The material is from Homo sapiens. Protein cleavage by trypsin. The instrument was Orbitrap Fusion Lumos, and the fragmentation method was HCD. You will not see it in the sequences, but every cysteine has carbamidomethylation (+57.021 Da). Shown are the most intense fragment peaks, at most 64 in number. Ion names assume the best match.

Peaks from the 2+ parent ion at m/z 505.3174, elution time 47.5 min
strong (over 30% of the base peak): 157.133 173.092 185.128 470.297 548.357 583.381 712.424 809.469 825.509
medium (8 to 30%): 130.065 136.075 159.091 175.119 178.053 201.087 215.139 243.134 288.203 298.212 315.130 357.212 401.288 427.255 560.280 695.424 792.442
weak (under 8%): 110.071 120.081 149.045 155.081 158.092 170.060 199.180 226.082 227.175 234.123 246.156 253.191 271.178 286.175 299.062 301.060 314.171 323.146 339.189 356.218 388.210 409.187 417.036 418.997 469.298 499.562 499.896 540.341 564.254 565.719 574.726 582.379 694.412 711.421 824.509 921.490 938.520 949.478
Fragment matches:
286.175 y2 +TR[Label:13C(6)15N(4)]
357.212 y3 +A
470.297 y4 +L
583.381 y5 +I
712.424 y6 +E
185.128 b2 +AL
298.212 b3 +I
427.255 b4 +E
540.341 b5 +I
825.509 b8 +LAT
694.412 y6-H2O
157.133 a2
155.081 internal-AT-H2O
173.092 internal-AT
199.180 internal-LI-CO
215.139 internal-IE-CO
227.175 internal-LI
243.134 internal-IE
356.218 internal-LIE
Interpretation: ALIEILATR[Label:13C(6)15N(4)] (prob. 99%)
Formula: C39[13C]6H82N8[15N]4O13 | Monoisotopic mass: 1008.6207 Da | Error: -0.4 ppm | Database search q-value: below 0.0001 | Protein: Annexin A6 (ANXA6, P08133) | Position in protein: 457-465 | Organism: Homo sapiens | Precursor neutral mass: 1008.620 Da | Order taken from the database: A1-L2